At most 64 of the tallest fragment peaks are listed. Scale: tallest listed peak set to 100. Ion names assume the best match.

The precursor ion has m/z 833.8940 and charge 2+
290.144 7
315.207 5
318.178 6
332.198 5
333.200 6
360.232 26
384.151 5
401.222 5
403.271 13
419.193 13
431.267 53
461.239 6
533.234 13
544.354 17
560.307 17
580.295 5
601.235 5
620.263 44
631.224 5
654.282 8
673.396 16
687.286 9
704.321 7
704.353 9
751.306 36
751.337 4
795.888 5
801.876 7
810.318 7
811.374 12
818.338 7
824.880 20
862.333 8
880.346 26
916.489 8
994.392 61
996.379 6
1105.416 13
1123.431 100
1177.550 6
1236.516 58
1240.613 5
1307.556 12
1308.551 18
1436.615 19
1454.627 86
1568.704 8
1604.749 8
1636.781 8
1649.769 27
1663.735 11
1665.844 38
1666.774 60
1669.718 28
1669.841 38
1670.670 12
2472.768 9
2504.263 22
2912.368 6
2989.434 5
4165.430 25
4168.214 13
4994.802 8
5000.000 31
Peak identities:
  290.144 y2 +DR
  419.193 y3 +E
  533.234 y4 +N
  620.263 y5 +S
  751.306 y6 +M
  880.346 y7 +E
  994.392 y8 +N
  1123.431 y9 +E
  1236.516 y10 +I
  1307.556 y11 +A
  654.282 y11(2+)
  1454.627 y12 +F
  360.232 b3 +IVF
  431.267 b4 +A
  544.354 b5 +I
  673.396 b6 +E
  916.489 b8 +NE
  862.333 y7-H2O
  1105.416 y9-H2O
  1436.615 y12-H2O
  403.271 a4
  824.880 precursor-H2O(2+)
  1666.774 precursor
  332.198 internal FAI
  461.239 internal FAIE
  1308.551 y11 13C
Match: IVFAIENEMSNEDR
Match probability: 0.99
Modified residues: none | Monoisotopic mass: 1665.7668 Da | Mass error: +4.0 ppm | Share of listed intensity explained: 63% | Bond coverage: 11 of 13 | Observed mass: 1665.773 Da | Order not shown by the fragments: I1-V2, D13-R14

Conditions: Sample origin: Adineta vaga. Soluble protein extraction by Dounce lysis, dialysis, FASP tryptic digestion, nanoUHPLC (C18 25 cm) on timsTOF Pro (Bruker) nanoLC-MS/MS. Experimental condition: material: whole animal soluble protein extract. Enzyme: trypsin. For these measurements the instrument was timsTOF Pro.